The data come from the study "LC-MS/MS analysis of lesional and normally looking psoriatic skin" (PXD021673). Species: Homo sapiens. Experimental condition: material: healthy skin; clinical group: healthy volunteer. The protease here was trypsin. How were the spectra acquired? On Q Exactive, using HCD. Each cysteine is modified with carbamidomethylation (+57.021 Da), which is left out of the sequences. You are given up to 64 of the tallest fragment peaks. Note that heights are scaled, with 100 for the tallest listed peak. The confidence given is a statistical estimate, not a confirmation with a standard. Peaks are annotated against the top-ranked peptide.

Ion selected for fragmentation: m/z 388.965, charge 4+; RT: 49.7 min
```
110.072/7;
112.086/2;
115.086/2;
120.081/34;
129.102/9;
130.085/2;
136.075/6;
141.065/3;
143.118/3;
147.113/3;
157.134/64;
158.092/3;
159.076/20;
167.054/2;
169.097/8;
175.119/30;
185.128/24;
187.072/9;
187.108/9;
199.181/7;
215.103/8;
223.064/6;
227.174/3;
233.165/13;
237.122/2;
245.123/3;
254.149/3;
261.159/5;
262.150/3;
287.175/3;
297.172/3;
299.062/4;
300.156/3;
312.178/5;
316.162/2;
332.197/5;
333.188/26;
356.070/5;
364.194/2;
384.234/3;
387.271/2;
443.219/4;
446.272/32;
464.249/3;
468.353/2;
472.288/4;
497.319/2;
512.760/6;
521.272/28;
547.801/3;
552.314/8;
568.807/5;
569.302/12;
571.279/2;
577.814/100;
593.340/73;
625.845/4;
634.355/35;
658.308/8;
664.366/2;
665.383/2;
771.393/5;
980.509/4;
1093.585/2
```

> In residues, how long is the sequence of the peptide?
Residue count: 13.

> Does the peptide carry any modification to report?
None.

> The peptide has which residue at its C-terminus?
Arginine, written R.

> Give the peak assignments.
[(175.12, "y1"), (312.18, "y2"), (443.22, "y3"), (571.28, "y4"), (658.31, "y5"), (771.39, "y6"), (464.25, "y7(2+)"), (521.27, "y8(2+)"), (577.81, "y9(2+)"), (634.36, "y10(2+)"), (215.10, "b2"), (158.09, "y1-NH3"), (512.76, "y8-NH3(2+)"), (568.81, "y9-H2O(2+)"), (569.30, "y9-NH3(2+)"), (625.85, "y10-NH3(2+)"), (187.11, "a2"), (300.16, "internal-DAI"), (384.23, "internal-LNR"), (497.32, "internal-ILNR"), (110.07, "imm H"), (112.09, "imm R-NH3")]

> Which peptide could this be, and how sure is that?
VDAILNRISQMHR [0.99]

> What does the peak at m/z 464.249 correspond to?
Peak m/z 464.249 -> y7(2+): the last 7 residues (RISQMHR), charge 2+.

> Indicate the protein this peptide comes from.
Collagen alpha-3(VI) chain (COL6A3, P12111), residues 1862 to 1874.

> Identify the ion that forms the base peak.
Peak at m/z 577.814, assigned y9(2+): the last 9 residues (LNRISQMHR), charge 2+.

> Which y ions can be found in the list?
y1, y2, y3, y4, y5, y6, y7, y8, y9 and y10.